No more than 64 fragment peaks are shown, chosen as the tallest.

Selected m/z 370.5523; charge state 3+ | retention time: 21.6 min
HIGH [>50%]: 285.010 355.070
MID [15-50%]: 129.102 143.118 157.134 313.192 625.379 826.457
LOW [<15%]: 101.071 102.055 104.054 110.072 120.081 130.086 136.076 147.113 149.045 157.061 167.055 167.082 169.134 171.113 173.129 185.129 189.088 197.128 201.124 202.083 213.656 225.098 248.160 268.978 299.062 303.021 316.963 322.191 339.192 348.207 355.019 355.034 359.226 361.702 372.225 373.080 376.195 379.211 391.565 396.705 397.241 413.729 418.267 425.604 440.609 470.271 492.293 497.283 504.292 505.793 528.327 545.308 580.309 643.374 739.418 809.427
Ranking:
* VAISNPPQRK | 99%
Modifications: none; Calculated monoisotopic mass: 1108.6353 Da; Precursor error: -0.2 ppm; Explained intensity: 34%; Bonds covered: 7 of 9; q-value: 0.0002; Organism: Mus musculus; Residues whose order the peaks leave open: P7-R9
Peaks accounted for: 101.071 = imm(Q) | 129.102 = y1-H2O | 130.086 = y1-NH3 | 143.118 = a2 | 147.113 = y1 | 171.113 = b2 | 313.192 = y5++ | 361.702 = y6-NH3++ | 413.729 = y7++ | 470.271 = y8++ | 497.283 = y9-NH3++ | 505.793 = y9++ | 528.327 = y4 | 625.379 = y5 | 739.418 = y6 | 809.427 = y7-NH3 | 826.457 = y7

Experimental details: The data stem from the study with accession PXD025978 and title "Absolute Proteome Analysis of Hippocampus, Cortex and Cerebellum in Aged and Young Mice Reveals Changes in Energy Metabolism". Sample: Mus musculus. Conditions of this sample: strain: C57BL/10J; extract: SDS lysate, MED FASP LysC and trypsin digest. Protease for the digest: trypsin. Mass spectrometer Q Exactive HF, fragmentation HCD.